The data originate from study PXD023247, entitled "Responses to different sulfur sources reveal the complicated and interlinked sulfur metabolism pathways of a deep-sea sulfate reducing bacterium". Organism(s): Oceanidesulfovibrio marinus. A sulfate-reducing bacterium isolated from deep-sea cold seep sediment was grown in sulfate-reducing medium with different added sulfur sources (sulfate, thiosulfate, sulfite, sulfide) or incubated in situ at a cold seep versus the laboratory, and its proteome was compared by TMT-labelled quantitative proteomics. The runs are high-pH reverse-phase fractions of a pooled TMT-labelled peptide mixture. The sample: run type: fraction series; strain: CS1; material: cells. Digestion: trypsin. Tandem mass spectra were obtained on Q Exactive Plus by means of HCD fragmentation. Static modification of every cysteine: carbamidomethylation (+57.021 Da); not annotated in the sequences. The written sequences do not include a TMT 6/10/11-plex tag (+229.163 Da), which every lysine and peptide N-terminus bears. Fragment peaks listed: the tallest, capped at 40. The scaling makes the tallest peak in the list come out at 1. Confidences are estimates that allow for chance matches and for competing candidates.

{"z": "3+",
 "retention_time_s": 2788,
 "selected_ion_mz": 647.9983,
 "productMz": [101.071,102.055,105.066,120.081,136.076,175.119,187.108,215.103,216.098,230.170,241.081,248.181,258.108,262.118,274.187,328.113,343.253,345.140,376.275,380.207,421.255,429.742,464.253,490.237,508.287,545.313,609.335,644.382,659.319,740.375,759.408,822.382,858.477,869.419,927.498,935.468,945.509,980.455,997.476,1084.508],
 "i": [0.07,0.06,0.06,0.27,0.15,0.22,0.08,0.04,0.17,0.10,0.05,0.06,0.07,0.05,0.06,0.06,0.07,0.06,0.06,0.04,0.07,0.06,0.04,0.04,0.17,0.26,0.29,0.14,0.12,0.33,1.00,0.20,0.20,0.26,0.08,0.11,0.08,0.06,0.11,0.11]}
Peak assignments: 175.119 [y1+]; 274.187 [y2+]; 421.255 [y3+]; 508.287 [y4+]; 609.335 [y5+]; 740.375 [y6+]; 869.419 [y7+]; 997.476 [y8+]; 1084.508 [y9+]; 343.253 [b1+]; 545.313 [b3+]; 644.382 [b4+]; 759.408 [b5+]; 858.477 [b6+]; 945.509 [b7+]; 980.455 [y8-NH3+]; 490.237 [y8-H2O++]; 927.498 [b7-H2O+]; 187.108 [int(VS)]; 215.103 [int(DV)]; 216.098 [int(SQ)]; 258.108 [int(QE)]; 345.140 [int(SQE)]; 101.071 [immonium Q]; 102.055 [immonium E]; 120.081 [immonium F]; 230.170 [cleaved tag]
Assignment: ISDVDVSQEMTSFVR [99%]
Mods: only the fixed ones | Chemical formula: C80[13C]4H137N20[15N]O29S | Calculated monoisotopic mass: 1940.9716 Da | Mass error: +0.7 ppm | Matched intensity: 81% | Species: Oceanidesulfovibrio marinus | Order not fixed by the main ion series: S2-D3